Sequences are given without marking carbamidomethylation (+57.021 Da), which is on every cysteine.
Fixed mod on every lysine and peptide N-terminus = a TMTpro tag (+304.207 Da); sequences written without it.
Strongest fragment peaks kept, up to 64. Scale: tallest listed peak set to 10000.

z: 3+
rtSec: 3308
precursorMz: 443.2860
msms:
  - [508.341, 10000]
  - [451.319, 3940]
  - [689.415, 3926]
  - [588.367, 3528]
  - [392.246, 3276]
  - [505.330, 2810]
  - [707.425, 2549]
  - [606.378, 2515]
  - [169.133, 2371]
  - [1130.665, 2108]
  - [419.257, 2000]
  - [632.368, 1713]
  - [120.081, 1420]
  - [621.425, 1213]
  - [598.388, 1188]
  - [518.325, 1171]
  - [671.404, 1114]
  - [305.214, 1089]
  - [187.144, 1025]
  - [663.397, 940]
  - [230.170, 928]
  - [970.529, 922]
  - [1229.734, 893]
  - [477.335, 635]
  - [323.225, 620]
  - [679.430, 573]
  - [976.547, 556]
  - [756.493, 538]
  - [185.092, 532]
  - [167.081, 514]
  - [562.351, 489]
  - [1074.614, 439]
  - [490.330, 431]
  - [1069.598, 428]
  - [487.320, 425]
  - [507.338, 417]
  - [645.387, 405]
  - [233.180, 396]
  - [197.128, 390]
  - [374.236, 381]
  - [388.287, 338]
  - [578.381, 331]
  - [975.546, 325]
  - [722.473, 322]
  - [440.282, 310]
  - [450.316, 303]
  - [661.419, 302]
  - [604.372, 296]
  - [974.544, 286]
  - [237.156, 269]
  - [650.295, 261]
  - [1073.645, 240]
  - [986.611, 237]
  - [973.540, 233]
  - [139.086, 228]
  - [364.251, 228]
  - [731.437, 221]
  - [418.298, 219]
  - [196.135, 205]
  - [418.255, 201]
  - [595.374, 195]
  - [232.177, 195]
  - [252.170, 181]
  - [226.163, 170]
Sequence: SLTTLGK, probability 99%
Mods: only the fixed ones; Chemical formula: C47[13C]14H108N10[15N]4O17; Matched intensity: 57%; Bond coverage: 6 of 6; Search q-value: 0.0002; Stretches of unproven order: none
Peak identities: 226.163 is y1 2+; 305.214 is intact tag; 364.251 is a1; 392.246 is b1; 451.319 is y1; 477.335 is a2; 487.320 is b2-H2O; 490.330 is y2-H2O; 505.330 is b2; 508.341 is y2; 578.381 is a3; 588.367 is b3-H2O; 606.378 is b3; 621.425 is y3; 679.430 is a4; 689.415 is b4-H2O; 707.425 is b4; 722.473 is y4

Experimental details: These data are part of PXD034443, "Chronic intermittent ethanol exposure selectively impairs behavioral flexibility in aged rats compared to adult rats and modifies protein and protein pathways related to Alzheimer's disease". Sample origin: Rattus norvegicus. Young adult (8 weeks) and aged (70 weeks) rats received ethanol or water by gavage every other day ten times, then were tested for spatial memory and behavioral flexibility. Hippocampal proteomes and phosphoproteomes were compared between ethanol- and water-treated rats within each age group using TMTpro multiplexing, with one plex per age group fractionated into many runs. Sample conditions: material: hippocampus; time: young adult (8 weeks old at start); tmt mix: ethanol gavage and water gavage rats; fraction: 16. For digestion, trypsin was used. Acquisition instrument: Q Exactive HF.